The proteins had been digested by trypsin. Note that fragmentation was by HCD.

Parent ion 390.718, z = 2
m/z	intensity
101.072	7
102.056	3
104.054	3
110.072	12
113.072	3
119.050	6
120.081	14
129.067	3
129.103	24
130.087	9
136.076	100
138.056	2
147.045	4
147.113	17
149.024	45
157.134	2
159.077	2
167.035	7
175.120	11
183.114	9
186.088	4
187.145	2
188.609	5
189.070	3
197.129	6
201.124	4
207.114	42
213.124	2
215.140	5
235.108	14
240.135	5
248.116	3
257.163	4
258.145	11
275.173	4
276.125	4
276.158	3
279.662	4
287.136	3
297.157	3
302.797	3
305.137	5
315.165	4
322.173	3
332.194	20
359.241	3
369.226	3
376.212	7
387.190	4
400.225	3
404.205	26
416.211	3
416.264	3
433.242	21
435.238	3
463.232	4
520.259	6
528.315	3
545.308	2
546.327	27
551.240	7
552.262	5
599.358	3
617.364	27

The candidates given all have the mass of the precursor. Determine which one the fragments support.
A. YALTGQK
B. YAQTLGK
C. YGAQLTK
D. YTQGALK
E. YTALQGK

A.

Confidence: 99%
Ion assignments: imm Y 136.076, a2 207.114, y6 617.364, y5 546.327, y1-H2O 129.103, y4 433.242, y3 332.194, y1 147.113, b2 235.108, y2-NH3 258.145, y1-NH3 130.087, imm Q 101.072, internal LT-H2O 197.129, internal LT 215.140, y3-NH3 315.165, y2 275.173, y2-H2O 257.163, internal GQ 186.088, internal TGQ 287.136, y6-H2O 599.358, y5-H2O 528.315, y4-NH3 416.211, internal LT-CO 187.145, internal TG 159.077